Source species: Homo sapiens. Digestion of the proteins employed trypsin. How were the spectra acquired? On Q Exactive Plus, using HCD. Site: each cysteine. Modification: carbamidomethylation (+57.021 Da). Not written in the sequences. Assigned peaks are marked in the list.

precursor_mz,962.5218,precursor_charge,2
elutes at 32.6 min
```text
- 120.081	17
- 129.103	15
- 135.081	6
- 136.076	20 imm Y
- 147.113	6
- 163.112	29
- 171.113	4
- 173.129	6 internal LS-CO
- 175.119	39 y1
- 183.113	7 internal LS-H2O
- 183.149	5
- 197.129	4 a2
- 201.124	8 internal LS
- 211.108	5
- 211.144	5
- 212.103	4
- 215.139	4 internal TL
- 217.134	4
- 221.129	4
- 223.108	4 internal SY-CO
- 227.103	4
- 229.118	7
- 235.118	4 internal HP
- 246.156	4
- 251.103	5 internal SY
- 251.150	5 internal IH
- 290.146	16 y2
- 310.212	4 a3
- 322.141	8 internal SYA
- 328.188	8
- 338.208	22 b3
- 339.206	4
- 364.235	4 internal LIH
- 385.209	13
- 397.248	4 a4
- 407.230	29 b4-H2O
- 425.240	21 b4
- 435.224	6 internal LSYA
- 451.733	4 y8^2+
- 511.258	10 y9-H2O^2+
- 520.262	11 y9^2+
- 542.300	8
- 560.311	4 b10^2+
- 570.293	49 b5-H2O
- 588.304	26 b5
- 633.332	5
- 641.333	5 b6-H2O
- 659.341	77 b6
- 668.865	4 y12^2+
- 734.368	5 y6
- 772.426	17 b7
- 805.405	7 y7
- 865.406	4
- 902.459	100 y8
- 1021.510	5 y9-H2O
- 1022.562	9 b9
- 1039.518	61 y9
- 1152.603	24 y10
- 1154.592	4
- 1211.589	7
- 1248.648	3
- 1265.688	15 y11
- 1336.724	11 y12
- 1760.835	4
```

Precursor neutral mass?
The m/z less the proton mass (1.00728), all multiplied by 2, is 1923.029 Da.

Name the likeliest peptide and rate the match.
(pyro)-QLLSYALIHPATTLEDR (prob. 0.90)

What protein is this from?
Protein Smaug homolog 2 (SAMD4B, Q5PRF9), residues 124 to 140.

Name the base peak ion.
The m/z 902.459 peak is y8, meaning the last 8 residues (PATTLEDR), charge 1+.

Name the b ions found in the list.
b3, b4, b5, b6, b7, b9 and b10.

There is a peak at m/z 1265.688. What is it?
The peak at m/z 1265.688 is y11: the last 11 residues (LIHPATTLEDR), charge 1+.